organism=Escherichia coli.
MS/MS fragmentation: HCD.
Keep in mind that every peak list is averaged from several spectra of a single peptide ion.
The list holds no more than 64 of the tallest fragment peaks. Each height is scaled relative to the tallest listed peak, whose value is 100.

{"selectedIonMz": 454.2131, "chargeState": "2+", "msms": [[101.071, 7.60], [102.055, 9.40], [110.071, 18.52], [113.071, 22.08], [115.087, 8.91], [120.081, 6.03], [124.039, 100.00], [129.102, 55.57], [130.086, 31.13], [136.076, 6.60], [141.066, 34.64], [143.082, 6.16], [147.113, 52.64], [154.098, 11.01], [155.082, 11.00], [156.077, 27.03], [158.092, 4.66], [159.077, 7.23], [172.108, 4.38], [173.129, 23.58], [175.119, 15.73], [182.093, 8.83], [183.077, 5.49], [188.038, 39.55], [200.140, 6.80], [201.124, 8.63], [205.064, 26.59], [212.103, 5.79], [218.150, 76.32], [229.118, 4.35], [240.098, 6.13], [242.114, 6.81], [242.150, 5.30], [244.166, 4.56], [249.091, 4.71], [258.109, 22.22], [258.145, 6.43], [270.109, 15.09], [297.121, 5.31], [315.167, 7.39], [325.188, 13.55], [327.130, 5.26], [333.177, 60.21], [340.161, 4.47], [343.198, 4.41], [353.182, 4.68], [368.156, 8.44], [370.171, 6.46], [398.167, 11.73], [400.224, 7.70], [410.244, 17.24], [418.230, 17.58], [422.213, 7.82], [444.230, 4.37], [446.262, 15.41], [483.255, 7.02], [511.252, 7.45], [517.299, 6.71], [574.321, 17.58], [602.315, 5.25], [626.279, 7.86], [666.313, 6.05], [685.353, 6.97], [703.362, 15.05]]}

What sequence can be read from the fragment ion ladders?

The precursor's neutral mass is 906.412 Da, given m/z 454.2131 and charge 2+.

y ions read from the C-terminal end; the starting point is water plus a proton (19.018):
y1 147.113: +128.095 = K
y2 218.150: +71.037 = A
y3 333.177: +115.027 = perhaps D
y4 446.262: +113.085 = L/I
y5 517.299: +71.037 = A
y6 574.321: +57.022 = G
y7 703.362: +129.041 = E
From the final y ion to the full peptide (MH+): 204.06 = a gap consistent with C + T, or G + M(+15.99)

Together the steps give (204.06 Da)EGAL(115.027 Da)AK, with each open stretch written as its mass. Leu and Ile weigh the same, so both are written L.

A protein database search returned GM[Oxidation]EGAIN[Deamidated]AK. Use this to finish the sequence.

GM[Oxidation] accounts for the 204.06 gap (calc. 204.057).
N[Deamidated] accounts for the 115.027 gap (calc. 115.027).
Whole peptide: calculated 906.412 Da, measured 906.412.

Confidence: very strong
Ions assigned:
immonium E	102.055
y1-H2O	129.102
y1-NH3	130.086
b2-CH4SO	141.066
y1	147.113
y2-H2O	200.140
y2-NH3	201.124
b2	205.064
y2	218.150
int. EGA-H2O	240.098
int. GAI	242.150
int. EGA	258.109
b3-CH4SO	270.109
y3-H2O	315.167
b4-CH4SO	327.130
y3	333.177
b5-CH4SO	398.167
p-CH4SO++	422.213
y4	446.262
b6-CH4SO	511.252
y5	517.299
y6	574.321
b7-CH4SO	626.279
y7-H2O	685.353
y7	703.362